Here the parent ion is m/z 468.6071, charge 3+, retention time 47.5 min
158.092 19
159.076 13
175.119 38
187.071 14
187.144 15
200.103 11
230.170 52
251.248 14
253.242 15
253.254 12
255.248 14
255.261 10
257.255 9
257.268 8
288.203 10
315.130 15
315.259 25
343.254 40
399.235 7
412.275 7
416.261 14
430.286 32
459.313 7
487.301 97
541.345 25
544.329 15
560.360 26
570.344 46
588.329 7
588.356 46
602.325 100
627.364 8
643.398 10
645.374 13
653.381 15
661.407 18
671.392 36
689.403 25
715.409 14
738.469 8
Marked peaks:
175.119,y1
288.203,y2
416.261,y3
602.325,y5
715.409,y6
343.254,b1
430.286,b2
588.356,b4
689.403,b5
158.092,y1-NH3
399.235,y3-NH3
412.275,b2-H2O
570.344,b4-H2O
671.392,b5-H2O
315.259,a1
459.313,a3
560.360,a4
661.407,a5
159.076,internal-GT
187.071,internal-DA
200.103,internal-AQ
315.130,internal-DAQ
230.170,tag ion
Sequence: [TMT6plex]-ISGTTIDAQLR
Assignment confidence: high, 99%
Mods: a TMT 6/10/11-plex tag on the N-terminus | Formula: C57[13C]4H107N16[15N]O20 | Calculated monoisotopic mass: 1402.7983 Da | Cleavages seen: 8 of 10 | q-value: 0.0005 | Measured neutral mass: 1402.799 Da | Termini: one end was not made by the enzyme

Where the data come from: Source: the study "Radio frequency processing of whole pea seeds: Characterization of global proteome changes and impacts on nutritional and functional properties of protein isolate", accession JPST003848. Sample species: Lathyrus oleraceus subsp. oleraceus. Conditions of this sample: material: seed protein isolate. Proteins were digested with trypsin. The instrument used was Q Exactive.